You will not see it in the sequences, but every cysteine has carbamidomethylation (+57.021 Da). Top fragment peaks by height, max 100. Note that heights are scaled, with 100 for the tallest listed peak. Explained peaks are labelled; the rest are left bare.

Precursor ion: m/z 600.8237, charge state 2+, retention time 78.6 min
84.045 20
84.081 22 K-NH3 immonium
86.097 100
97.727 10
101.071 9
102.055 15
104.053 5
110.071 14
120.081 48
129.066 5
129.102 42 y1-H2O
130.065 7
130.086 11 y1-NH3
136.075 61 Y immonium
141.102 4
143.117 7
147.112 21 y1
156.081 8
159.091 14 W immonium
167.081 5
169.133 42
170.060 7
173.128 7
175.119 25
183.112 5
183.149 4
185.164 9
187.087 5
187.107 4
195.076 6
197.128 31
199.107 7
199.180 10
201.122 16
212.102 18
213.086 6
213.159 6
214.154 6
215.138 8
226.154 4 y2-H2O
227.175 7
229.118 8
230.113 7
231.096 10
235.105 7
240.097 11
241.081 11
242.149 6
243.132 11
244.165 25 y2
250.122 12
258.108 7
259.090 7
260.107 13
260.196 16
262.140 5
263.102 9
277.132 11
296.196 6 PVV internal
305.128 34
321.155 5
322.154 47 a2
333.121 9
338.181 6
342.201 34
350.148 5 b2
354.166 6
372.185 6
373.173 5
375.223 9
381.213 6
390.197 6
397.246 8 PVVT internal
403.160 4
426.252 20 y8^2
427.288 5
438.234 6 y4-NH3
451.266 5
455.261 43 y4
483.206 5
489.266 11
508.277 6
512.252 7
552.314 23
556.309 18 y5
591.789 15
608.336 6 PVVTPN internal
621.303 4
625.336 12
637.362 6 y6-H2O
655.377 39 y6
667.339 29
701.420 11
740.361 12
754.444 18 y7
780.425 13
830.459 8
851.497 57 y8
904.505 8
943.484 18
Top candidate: WYPVVTPNPK [very high, 99%]
Calculated mass: 1199.6339 Da
Error: -0.9 ppm
Bonds covered: 7 of 9
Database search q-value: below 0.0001
Protein match: Disabled homolog 2-interacting protein (Dab2ip, Q3UHC7)
Observed mass: 1199.633 Da
Further peaks fit a co-eluting peptide: QEYLDTLYR (2+, m/z 600.80): 175.119 y1 | 258.108 b2 | 338.181 y2 | 451.266 y3 | 552.314 y4 | 667.339 y5 | 780.425 y6 | 943.484 y7

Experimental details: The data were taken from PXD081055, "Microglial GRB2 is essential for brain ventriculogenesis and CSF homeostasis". The biological source of the sample is Mus musculus. Sample conditions: material: whole brain; genotype: wild type (Grb2 fl/fl control). Protein cleavage by trypsin. Acquired on Q Exactive Plus with HCD.